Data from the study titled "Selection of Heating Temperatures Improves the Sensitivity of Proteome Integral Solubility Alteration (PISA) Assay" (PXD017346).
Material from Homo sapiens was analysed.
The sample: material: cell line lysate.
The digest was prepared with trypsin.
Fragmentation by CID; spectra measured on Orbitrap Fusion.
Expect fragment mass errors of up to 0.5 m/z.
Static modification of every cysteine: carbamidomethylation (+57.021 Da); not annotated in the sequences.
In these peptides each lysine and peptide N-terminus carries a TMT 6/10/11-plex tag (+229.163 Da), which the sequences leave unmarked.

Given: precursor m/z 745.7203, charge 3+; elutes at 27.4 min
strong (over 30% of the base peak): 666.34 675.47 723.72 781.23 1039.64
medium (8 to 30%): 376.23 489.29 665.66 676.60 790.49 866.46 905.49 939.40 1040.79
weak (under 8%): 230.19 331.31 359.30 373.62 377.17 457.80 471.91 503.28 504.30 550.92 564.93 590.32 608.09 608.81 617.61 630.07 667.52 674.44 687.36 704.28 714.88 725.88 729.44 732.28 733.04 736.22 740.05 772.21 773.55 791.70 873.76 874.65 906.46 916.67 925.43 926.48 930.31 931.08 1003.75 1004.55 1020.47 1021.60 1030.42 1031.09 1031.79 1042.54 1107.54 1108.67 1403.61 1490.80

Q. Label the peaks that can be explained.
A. 376.23 [y1]; 489.29 [y2]; 675.47 [y3]; 790.49 [y4]; 905.49 [y5]; 1107.54 [y7]; 939.40 [y14²⁺]; 503.28 [b3]; 590.32 [b4]; 373.62 [b5²⁺]; 471.91 [b7²⁺]; 665.66 [b10²⁺]; 723.72 [b11²⁺]; 781.23 [b12²⁺]; 729.44 [b5-NH3]; 377.17 [y1 M+1]; 676.60 [y3 M+1]; 906.46 [y5 M+1]; 1108.67 [y7 M+1]

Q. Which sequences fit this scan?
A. EGSSRPVWSDDDWLK
Confidence: 0.99

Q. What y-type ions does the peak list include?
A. y1, y2, y3, y4, y5, y7 and y14.

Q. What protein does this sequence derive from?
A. Peptidyl-prolyl cis-trans isomerase E (PPIE, Q9UNP9), residues 89 to 103.

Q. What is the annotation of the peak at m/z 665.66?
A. Identity of m/z 665.66: b10²⁺ - the first 10 residues (EGSSRPVWSD), charge 2+.